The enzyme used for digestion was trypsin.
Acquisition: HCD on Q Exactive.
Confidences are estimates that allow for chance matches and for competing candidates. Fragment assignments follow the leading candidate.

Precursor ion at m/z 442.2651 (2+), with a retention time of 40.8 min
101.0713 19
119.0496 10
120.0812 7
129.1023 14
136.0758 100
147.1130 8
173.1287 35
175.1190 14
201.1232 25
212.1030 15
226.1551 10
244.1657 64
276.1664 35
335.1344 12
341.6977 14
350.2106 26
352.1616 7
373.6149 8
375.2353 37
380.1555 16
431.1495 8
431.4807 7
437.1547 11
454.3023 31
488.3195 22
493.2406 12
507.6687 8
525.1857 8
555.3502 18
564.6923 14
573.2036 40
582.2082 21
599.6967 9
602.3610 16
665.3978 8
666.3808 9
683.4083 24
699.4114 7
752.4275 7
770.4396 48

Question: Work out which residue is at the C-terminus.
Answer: K (lysine).

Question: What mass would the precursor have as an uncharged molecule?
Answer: By the relation M = (m/z − 1.00728) × 2, M is 882.516 Da.

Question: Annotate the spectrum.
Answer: [(147.1130, "y1 +K"), (244.1657, "y2 +P"), (454.3023, "y4 +PL"), (555.3502, "y5 +T"), (683.4083, "y6 +Q"), (770.4396, "y7 +S"), (201.1232, "b2 +LS"), (129.1023, "y1-H2O"), (226.1551, "y2-H2O"), (665.3978, "y6-H2O"), (666.3808, "y6-NH3"), (752.4275, "y7-H2O"), (173.1287, "a2"), (101.0713, "immonium Q")]

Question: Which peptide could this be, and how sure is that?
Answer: LSQTPLPK
Estimated probability: 0.99

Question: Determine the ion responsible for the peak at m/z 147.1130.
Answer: Ion: y1. m/z: 147.1130. Corresponds to the last residue (K), charge 1+.

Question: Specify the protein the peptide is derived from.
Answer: RIKEN cDNA D430041D05 gene (D430041D05Rik, A0A2R8VKG2), residues 98 to 105.

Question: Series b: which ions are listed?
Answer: b2.

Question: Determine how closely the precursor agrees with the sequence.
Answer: Expected m/z 442.2660; deviation -2.1 ppm.